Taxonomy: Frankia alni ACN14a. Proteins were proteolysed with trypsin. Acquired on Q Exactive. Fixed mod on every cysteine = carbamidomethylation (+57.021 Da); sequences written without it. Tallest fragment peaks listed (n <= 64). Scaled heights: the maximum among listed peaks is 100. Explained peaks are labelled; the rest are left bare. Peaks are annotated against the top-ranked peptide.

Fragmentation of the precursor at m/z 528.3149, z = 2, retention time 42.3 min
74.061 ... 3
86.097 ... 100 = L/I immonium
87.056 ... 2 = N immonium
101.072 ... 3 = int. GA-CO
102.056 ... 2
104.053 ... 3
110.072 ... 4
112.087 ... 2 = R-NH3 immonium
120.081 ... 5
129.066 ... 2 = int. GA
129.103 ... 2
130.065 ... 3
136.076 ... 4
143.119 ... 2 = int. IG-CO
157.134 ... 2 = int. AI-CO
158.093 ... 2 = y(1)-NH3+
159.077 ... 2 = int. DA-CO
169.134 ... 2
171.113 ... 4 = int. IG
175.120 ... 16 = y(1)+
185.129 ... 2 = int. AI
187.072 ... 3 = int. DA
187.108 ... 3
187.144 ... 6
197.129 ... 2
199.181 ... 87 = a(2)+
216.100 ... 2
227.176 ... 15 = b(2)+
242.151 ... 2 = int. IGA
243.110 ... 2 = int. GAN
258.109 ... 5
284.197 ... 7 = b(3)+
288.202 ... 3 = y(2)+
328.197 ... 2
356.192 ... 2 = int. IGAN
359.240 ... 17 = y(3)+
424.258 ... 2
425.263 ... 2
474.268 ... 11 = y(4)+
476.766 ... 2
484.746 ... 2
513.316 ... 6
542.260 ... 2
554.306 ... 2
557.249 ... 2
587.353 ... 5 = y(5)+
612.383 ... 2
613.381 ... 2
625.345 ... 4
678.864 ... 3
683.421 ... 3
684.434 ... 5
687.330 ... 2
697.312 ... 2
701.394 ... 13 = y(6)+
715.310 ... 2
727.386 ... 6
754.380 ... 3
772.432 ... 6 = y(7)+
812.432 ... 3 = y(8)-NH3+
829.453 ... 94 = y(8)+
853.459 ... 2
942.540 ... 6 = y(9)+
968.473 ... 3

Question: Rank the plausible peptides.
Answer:
1. LIGANIDAIR	confident